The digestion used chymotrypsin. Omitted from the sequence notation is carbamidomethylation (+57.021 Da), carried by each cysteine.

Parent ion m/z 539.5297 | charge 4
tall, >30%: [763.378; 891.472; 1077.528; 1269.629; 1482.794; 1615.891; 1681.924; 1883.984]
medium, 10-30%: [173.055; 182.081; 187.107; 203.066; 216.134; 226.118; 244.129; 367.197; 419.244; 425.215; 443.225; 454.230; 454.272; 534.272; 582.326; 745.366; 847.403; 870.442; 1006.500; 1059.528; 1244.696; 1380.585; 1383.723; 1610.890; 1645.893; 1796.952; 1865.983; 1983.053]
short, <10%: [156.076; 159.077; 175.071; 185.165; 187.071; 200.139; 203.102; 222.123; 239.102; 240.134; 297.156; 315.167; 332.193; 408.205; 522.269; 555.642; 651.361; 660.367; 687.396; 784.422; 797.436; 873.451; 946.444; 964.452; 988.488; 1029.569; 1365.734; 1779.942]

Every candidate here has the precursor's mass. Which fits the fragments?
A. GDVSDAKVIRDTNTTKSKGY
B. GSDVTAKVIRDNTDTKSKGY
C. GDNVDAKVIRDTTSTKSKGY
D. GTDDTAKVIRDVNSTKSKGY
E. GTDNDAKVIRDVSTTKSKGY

Selected: A, GDVSDAKVIRDTNTTKSKGY.

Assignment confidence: 0.99
Peak identities: 173.055 [b(2)], 182.081 [y(1)], 239.102 [y(2)], 244.129 [a(3)], 315.167 [internal-DAK], 367.197 [y(3)], 454.230 [y(4)], 582.326 [y(5)], 784.422 [y(7)], 797.436 [y(14)-NH3^2+], 1383.723 [y(12)], 1482.794 [y(13)], 1610.890 [y(14)], 1681.924 [y(15)], 1796.952 [y(16)], 1865.983 [y(17)-H2O], 1883.984 [y(17)], 1983.053 [y(18)]